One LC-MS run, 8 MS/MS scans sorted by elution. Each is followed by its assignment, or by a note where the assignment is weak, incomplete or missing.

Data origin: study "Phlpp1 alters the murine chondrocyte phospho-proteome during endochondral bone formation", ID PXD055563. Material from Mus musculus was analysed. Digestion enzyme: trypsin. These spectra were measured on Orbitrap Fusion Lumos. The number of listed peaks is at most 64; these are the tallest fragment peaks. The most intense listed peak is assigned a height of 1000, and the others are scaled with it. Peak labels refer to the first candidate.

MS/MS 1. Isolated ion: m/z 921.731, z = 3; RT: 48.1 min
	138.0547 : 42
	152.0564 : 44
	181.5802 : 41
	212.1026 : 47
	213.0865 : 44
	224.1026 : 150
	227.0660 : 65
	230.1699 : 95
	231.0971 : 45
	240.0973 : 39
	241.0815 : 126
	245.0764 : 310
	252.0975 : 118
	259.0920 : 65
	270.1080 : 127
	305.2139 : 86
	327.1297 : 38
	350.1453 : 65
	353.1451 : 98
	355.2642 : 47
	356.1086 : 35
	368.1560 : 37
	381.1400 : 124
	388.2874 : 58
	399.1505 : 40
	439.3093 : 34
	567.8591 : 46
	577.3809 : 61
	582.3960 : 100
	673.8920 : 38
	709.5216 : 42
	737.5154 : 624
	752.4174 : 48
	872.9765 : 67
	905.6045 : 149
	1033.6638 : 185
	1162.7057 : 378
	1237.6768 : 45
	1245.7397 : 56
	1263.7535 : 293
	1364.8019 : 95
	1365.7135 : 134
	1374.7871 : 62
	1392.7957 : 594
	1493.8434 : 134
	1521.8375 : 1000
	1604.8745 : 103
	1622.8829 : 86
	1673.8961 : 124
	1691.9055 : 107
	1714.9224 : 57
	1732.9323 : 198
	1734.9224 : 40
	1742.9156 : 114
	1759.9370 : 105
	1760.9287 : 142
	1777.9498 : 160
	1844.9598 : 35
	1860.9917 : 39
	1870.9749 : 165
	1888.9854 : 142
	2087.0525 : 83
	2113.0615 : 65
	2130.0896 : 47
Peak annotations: 737.5154 b1, 905.6045 b3, 1033.6638 b4, 1162.7057 b5, 1263.7535 b6, 1392.7957 b7, 1521.8375 b8, 1622.8829 b9, 245.0764 y2-H2O, 1245.7397 b6-H2O, 1374.7871 b7-H2O, 752.4174 b8-H2O++, 1604.8745 b9-H2O, 1691.9055 b10-H3PO4, 709.5216 a1, 1364.8019 a7, 1493.8434 a8, 213.0865 ET-H2O internal, 231.0971 ET internal, 241.0815 EE-H2O internal, 259.0920 EE internal, 305.2139 cleaved tag
Proposed sequence: [TMTpro]-K[TMTpro]PAQETEETS[Phospho]SQES[Phospho]AEED (low); or [TMTpro]-K[TMTpro]PAQETEETS[Phospho]S[Phospho]QESAEED (very low); or [TMTpro]-K[TMTpro]PAQETEETSS[Phospho]QES[Phospho]AEED (very low)

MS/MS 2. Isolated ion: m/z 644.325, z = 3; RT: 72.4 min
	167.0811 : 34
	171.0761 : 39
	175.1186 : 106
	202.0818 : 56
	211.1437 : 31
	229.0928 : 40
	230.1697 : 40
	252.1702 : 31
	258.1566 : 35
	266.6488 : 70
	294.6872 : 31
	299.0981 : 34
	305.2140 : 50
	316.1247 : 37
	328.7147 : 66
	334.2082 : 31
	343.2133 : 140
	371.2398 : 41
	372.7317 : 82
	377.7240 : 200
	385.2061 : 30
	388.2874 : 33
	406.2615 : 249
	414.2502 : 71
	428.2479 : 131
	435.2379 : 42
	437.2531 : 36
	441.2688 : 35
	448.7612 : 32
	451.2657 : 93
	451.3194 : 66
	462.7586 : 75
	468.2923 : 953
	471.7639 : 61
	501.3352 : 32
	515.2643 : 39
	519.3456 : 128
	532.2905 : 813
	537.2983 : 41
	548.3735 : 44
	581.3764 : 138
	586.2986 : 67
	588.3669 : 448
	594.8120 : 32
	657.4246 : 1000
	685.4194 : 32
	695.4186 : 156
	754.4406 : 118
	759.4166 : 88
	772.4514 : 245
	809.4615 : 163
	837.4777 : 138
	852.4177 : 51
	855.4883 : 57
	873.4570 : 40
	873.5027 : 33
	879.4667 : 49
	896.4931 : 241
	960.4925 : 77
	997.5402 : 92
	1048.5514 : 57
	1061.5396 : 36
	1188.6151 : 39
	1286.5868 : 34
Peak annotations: 175.1186 y1, 435.2379 y3, 532.2905 y4, 266.6488 y4++, 759.4166 y6, 873.4570 y7, 960.4925 y8, 1061.5396 y9, 406.2615 b1, 519.3456 b2, 1286.5868 b9, 258.1566 y2-CH4SO, 371.2398 y3-CH4SO, 468.2923 y4-CH4SO, 515.2643 y4-NH3, 581.3764 y5-CH4SO, 695.4186 y6-CH4SO, 809.4615 y7-CH4SO, 896.4931 y8-CH4SO, 997.5402 y9-CH4SO, 501.3352 b2-H2O, 588.3669 b3-H3PO4, 685.4194 b4-H3PO4, 772.4514 b5-H3PO4, 852.4177 b5-H2O, 873.5027 b6-H3PO4, 1188.6151 b9-H3PO4, 316.1247 SNN internal, 305.2140 cleaved tag
Proposed sequence: [TMTpro]-TIS[Phospho]PSTSNNIPLM[Oxidation]R (high)
Modified residues: a TMTpro tag on the N-terminus, phosphorylation on S3 and oxidation on M13 | Calculated mass: 1929.9556 Da | Intensity explained: 59% | Cleavages seen: 10 of 13 | Residues the ladder does not order: S3-S5, L12-M13

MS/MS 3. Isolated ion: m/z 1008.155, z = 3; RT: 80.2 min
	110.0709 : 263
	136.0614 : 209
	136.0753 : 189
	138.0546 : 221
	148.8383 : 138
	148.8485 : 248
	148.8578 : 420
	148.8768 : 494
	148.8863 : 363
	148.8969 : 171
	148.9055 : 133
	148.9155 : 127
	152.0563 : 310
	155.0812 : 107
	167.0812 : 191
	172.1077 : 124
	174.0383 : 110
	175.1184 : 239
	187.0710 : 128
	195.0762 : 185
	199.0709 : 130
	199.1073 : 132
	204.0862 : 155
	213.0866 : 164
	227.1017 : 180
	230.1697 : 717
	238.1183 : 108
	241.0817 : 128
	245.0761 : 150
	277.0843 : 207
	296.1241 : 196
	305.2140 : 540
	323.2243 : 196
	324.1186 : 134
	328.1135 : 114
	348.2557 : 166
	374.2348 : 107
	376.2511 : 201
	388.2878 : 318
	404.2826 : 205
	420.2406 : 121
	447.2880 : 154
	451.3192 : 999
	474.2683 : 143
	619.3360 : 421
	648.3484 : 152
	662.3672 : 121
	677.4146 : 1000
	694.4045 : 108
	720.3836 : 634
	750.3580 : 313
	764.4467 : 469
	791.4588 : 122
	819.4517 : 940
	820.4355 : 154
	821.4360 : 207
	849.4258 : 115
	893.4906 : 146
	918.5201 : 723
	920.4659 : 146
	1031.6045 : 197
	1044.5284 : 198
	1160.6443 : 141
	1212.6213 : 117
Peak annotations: 451.3192 y1, 677.4146 y3, 764.4467 y4, 893.4906 y5, 376.2511 b1, 447.2880 b2, 619.3360 b4, 720.3836 b5, 819.4517 b6, 918.5201 b7, 1031.6045 b8, 1160.6443 b9, 348.2557 a1, 791.4588 a6, 305.2140 cleaved tag
Proposed sequence: [TMTpro]-AAGDTVVIENSDIS[Phospho]PEM[Oxidation]ESPEK[TMTpro] (medium); or [TMTpro]-AAGDTVVIENS[Phospho]DISPEM[Oxidation]ESPEK[TMTpro] (very low)

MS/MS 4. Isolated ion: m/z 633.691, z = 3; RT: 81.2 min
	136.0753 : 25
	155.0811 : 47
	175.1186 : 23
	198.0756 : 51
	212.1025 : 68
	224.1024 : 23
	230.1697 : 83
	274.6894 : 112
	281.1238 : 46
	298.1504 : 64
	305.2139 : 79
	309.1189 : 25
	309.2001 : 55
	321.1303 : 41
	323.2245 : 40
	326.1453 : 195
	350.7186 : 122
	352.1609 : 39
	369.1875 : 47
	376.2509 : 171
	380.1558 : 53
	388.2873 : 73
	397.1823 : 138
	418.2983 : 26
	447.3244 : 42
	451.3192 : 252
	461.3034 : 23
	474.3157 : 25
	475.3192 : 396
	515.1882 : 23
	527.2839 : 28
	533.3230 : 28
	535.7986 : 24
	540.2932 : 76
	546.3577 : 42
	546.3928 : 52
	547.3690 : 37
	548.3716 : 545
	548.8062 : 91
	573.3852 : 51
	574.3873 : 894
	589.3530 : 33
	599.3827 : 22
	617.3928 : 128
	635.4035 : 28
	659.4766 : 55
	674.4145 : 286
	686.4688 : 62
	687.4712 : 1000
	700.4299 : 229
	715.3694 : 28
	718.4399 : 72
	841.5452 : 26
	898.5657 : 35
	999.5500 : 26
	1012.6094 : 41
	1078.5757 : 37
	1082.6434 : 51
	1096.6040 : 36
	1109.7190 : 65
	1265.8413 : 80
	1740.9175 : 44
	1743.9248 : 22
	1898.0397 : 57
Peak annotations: 451.3192 y1, 548.3716 y2, 274.6894 y2++, 715.3694 y3, 376.2509 b1, 475.3192 b2, 574.3873 b3, 687.4712 b4, 841.5452 b6, 898.5657 b7, 1012.6094 b8, 617.3928 y3-H3PO4, 309.2001 y3-H3PO4++, 718.4399 y4-H3PO4, 447.3244 a2, 546.3928 a3, 659.4766 a4, 155.0811 PG internal, 212.1025 PGG internal, 326.1453 PGGN internal, 397.1823 PGGNA internal, 305.2139 cleaved tag
Proposed sequence: [TMTpro]-AVVLPGGNATS[Phospho]PK[TMTpro] (high)
Modified residues: a TMTpro tag on the N-terminus, phosphorylation on S11 and a TMTpro tag on K13 | Calculated mass: 1898.0524 Da | Intensity explained: 66% | Cleavages seen: 10 of 12 | Residues the ladder does not order: P5-G6, A9-T10

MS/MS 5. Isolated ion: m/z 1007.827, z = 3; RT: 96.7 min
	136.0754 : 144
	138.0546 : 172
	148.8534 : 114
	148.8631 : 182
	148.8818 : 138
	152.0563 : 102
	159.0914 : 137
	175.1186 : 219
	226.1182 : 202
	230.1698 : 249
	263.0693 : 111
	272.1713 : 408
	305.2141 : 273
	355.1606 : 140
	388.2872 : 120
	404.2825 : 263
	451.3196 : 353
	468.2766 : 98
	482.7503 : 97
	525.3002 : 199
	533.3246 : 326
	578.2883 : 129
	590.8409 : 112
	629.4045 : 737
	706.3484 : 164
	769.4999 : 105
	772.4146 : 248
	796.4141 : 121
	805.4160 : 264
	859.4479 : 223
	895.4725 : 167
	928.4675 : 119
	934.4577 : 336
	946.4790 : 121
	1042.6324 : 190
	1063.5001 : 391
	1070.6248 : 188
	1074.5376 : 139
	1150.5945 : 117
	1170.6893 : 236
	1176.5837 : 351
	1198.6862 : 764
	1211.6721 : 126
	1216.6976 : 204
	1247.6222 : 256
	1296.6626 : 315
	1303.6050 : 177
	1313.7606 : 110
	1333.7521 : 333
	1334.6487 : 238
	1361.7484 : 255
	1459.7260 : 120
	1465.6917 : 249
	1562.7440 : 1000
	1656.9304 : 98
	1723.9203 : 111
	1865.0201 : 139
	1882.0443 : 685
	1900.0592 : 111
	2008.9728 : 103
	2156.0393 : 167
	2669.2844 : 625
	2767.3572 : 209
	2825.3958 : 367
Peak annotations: 175.1186 y1, 578.2883 y5, 706.3484 y6, 805.4160 y7, 934.4577 y8, 1063.5001 y9, 1176.5837 y10, 1247.6222 y11, 1334.6487 y12, 1465.6917 y13, 1562.7440 y14, 895.4725 b5, 1296.6626 b9, 1459.7260 b10, 629.4045 b3-H3PO4, 482.7503 b6-H2O++, 1070.6248 b8-H3PO4, 1150.5945 b8-H2O, 1198.6862 b9-H3PO4, 1361.7484 b10-H3PO4, 136.0754 imm(Y), 305.2141 cleaved tag
Proposed sequence: [TMTpro]-RVS[Phospho]PASSVQYPMSALEEVQTQSSR (fairly high)
Modified residues: a TMTpro tag on the N-terminus and phosphorylation on S3 | Calculated mass: 3020.4599 Da | Intensity explained: 44% | Cleavages seen: 13 of 23 | Residues the ladder does not order: R1-A5, S6-Q9, T20-S23

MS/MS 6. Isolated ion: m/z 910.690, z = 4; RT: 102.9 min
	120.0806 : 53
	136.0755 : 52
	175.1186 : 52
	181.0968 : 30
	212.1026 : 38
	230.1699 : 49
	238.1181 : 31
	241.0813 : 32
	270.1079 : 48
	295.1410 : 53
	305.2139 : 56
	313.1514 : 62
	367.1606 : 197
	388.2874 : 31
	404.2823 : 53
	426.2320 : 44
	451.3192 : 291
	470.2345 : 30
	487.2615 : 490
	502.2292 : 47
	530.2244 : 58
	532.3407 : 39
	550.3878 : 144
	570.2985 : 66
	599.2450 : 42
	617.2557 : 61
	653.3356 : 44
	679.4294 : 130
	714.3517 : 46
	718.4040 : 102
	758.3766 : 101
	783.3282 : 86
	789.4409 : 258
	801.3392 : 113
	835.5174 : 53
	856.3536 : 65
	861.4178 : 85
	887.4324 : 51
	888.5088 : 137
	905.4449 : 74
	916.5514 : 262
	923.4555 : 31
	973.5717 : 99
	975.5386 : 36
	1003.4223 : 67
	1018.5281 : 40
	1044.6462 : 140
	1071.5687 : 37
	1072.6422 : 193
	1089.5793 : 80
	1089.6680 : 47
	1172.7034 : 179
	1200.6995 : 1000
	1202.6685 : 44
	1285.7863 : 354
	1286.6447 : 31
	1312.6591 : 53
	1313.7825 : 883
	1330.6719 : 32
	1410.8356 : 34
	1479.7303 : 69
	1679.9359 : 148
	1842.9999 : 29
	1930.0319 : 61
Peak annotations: 175.1186 y1, 487.2615 y5, 856.3536 y8, 1003.4223 y9, 916.5514 b6, 973.5717 b7, 1072.6422 b8, 1200.6995 b9, 1313.7825 b10, 1410.8356 b11, 1679.9359 b14, 1842.9999 b15, 1930.0319 b16, 470.2345 y5-NH3, 570.2985 y6-H3PO4, 758.3766 y8-H3PO4, 905.4449 y9-H3PO4, 1018.5281 y10-H3PO4, 1330.6719 y14-H3PO4, 1044.6462 a8, 1172.7034 a9, 1285.7863 a10, 212.1026 PGG internal, 270.1079 PGD internal, 313.1514 PGGT internal, 367.1606 PPGD internal, 426.2320 PGGTL internal, 530.2244 PPGDY internal, 617.2557 PPGDYS internal, 120.0806 imm(F), 136.0755 imm(Y), 305.2139 cleaved tag
Proposed sequence: [TMTpro]-RVALGDGVQLPPGDYSTT[Phospho]PGGTLFSTT[Phospho]PGGTR (medium); or [TMTpro]-RVALGDGVQLPPGDYST[Phospho]TPGGTLFSTT[Phospho]PGGTR (very low); or [TMTpro]-RVALGDGVQLPPGDYS[Phospho]TTPGGTLFSTT[Phospho]PGGTR (very low)

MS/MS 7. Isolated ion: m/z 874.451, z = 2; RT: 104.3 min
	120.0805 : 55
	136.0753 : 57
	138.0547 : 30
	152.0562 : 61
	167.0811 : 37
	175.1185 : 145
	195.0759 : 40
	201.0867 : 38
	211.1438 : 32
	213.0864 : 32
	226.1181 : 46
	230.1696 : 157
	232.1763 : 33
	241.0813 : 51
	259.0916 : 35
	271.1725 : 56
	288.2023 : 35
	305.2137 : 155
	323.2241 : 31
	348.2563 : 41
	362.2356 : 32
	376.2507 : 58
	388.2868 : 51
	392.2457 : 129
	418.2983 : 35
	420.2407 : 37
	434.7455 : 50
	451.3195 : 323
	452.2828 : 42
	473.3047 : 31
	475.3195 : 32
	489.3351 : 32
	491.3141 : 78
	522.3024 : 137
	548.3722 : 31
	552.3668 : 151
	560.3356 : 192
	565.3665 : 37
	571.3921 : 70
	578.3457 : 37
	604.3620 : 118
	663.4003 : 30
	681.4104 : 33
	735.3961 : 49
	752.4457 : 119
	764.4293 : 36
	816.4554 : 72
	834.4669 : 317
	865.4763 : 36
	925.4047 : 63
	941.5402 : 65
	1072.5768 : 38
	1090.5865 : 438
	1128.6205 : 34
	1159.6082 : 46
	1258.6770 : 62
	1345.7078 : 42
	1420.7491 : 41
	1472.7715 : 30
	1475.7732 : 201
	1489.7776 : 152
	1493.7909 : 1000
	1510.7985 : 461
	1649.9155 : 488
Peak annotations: 175.1185 y1, 288.2023 y2, 522.3024 y4, 764.4293 y6, 865.4763 y7, 1090.5865 y9, 392.2457 b1, 491.3141 b2, 271.1725 y2-NH3, 1072.5768 y9-H2O, 1159.6082 y10-H3PO4, 1258.6770 y11-H3PO4, 473.3047 b2-H2O, 560.3356 b3-H3PO4, 1128.6205 b8-H3PO4, 136.0753 imm(Y), 305.2137 cleaved tag
Proposed sequence: [TMTpro]-SVS[Phospho]PQTLEAYIR (high)
Modified residues: a TMTpro tag on the N-terminus and phosphorylation on S3 | Calculated mass: 1746.8878 Da | Intensity explained: 25% | Cleavages seen: 8 of 11 | Residues the ladder does not order: P4-Q5, L7-E8, A9-Y10

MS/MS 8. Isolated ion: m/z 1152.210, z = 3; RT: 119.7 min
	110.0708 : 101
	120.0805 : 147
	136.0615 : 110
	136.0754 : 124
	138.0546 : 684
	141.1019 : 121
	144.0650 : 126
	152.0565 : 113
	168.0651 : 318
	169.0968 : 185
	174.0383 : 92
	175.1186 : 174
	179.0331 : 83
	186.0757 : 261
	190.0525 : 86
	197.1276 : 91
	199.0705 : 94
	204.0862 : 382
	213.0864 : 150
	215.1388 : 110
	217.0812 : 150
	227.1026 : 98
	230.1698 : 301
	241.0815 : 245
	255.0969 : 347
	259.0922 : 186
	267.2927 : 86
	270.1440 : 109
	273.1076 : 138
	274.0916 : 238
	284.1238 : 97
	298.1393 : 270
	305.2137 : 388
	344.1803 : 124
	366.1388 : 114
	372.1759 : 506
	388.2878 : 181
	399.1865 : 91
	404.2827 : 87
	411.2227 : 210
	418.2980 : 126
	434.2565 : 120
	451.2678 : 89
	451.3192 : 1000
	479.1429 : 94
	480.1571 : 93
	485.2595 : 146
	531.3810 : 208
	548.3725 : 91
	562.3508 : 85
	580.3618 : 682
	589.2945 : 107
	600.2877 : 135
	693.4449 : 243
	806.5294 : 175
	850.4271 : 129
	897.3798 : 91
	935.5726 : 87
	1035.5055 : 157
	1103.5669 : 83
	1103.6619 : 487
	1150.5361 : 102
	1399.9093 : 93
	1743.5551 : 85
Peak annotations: 451.3192 y1, 580.3618 y2, 693.4449 y3, 806.5294 y4, 935.5726 y5, 1103.6619 y7, 144.0650 b1, 273.1076 b2, 372.1759 b3, 485.2595 b4, 600.2877 b5, 850.4271 b7, 1035.5055 b9, 1150.5361 b10, 562.3508 y2-H2O, 255.0969 b2-H2O, 897.3798 b17-H2O++, 344.1803 a3, 298.1393 PAE internal, 411.2227 PAEL internal, 110.0708 imm(H), 305.2137 cleaved tag
Proposed sequence: [Acetyl]-TEVLDLHGQDSDGGSEEM[Oxidation]VLT[Phospho]PAELIEK[TMTpro] (low); or [Acetyl]-TEVLDLHGQDS[Phospho]DGGSEEM[Oxidation]VLTPAELIEK[TMTpro] (very low); or [Acetyl]-TEVLDLHGQDSDGGS[Phospho]EEM[Oxidation]VLTPAELIEK[TMTpro] (very low)